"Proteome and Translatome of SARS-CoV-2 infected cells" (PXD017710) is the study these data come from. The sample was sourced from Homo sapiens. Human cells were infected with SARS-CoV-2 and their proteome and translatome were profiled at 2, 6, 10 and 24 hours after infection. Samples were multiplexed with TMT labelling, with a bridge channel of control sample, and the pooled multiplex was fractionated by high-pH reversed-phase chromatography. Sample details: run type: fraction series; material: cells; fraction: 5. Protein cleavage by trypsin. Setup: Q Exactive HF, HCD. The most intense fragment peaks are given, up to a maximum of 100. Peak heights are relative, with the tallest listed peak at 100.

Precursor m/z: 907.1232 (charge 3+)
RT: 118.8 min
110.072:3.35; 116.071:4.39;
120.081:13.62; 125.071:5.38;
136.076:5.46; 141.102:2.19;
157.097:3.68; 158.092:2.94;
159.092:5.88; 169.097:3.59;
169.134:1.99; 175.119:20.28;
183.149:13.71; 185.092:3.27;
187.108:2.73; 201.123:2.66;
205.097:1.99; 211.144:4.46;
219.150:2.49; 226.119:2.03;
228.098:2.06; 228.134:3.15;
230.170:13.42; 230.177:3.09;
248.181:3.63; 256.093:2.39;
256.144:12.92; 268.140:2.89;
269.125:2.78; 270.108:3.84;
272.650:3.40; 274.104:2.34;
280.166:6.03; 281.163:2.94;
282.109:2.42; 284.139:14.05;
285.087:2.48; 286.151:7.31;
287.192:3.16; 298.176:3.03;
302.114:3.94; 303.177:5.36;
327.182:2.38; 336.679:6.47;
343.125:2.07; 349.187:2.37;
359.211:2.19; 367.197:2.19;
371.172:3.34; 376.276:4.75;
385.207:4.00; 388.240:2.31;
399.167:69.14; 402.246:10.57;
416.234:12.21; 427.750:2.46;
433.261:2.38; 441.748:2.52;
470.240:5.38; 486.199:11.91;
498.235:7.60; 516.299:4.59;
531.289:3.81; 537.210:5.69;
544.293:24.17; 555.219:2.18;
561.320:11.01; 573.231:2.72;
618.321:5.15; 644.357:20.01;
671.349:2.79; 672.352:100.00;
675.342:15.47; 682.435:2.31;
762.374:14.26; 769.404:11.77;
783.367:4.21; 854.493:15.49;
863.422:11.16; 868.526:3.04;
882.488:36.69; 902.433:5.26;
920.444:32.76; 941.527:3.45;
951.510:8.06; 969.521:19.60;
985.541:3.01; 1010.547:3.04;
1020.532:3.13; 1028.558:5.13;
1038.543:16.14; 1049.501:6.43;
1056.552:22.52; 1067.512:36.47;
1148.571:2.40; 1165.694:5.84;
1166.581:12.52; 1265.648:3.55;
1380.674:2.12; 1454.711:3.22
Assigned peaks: 120.081 Imm-F, 157.097 SP-CO internal, 158.092 y1-NH3, 159.092 Imm-W, 175.119 y1, 183.149 PI-CO internal, 185.092 SP internal, 201.123 IS internal, 205.097 FG internal, 211.144 PI internal, 226.119 QP internal, 228.134 VQ internal, 230.170 tag ion, 256.093 GSE-H2O internal, 256.144 PW-CO internal, 274.104 GSE internal, 280.166 PIS-H2O internal, 284.139 PW internal, 286.151 y2-NH3, 287.192 b1, 298.176 PIS internal, 302.114 WD internal, 303.177 y2, 371.172 SPW internal, 385.207 PISS internal, 388.240 a2, 399.167 PWD internal, 402.246 y3, 416.234 b2, 486.199 SPWD internal, 498.235 PWDV internal, 516.299 a3, 531.289 y4, 544.293 b3, 618.321 y5, 644.357 a4, 672.352 b4, 675.342 y6, 762.374 y7, 769.404 b5, 854.493 a6, 863.422 y8, 882.488 b6, 902.433 y9-H2O, 920.444 y9, 941.527 a7, 951.510 b7-H2O, 969.521 b7, 1028.558 a8, 1038.543 b8-H2O, 1049.501 y10-H2O, 1056.552 b8, 1067.512 y10, 1148.571 y11-H2O, 1166.581 y11, 1265.648 y12, 1380.674 y13, 1454.711 b11
Interpretation: [+229.1629]-GEQQPISSPWDVVFGTSGSEVQR
Reliability: 99%
Formula: C116[13C]4H184N31[15N]O40
Calculated monoisotopic mass: 2718.3452 Da
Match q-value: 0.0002
Taxon: Homo sapiens
Observed mass: 2718.348 Da
Stretches of unproven order: P9-W10